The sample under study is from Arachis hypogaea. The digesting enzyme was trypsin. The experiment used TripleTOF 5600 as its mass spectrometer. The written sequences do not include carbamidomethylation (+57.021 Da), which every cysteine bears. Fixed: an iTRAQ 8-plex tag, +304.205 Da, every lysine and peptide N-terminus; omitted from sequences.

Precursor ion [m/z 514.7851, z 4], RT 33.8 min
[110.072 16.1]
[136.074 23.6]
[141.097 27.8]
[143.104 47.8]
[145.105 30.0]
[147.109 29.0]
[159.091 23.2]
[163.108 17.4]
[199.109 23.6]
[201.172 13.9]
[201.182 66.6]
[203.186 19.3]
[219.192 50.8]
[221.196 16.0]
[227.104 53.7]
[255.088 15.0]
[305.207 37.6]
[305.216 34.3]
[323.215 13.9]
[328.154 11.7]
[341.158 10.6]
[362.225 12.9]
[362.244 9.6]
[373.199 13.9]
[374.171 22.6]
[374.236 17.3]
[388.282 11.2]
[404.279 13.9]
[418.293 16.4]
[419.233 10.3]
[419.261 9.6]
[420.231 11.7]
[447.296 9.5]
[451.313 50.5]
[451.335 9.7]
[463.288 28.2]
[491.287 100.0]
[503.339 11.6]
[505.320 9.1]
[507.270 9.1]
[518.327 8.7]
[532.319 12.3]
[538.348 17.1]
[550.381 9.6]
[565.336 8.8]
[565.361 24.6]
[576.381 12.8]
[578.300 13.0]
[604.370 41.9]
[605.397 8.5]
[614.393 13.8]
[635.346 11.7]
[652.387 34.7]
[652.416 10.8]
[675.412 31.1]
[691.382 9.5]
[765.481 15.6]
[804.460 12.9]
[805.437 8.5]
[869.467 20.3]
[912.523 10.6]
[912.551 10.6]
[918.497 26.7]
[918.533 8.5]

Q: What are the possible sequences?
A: WLAENPEFLSNK [0.99]

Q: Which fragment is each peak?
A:
159.091,immonium W
374.171,int PEF
374.236,y4-H2O 2+
451.313,y1
463.288,a1
491.287,b1
565.361,y2
576.381,a2
604.370,b2
652.387,y3
675.412,b3
765.481,y4
804.460,b4
912.551,y5
918.497,b5

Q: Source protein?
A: Serine carboxypeptidase-like (Ahy_A02g007121, A0A445EBI8), residues 167 to 178 (shared; other genes: 2).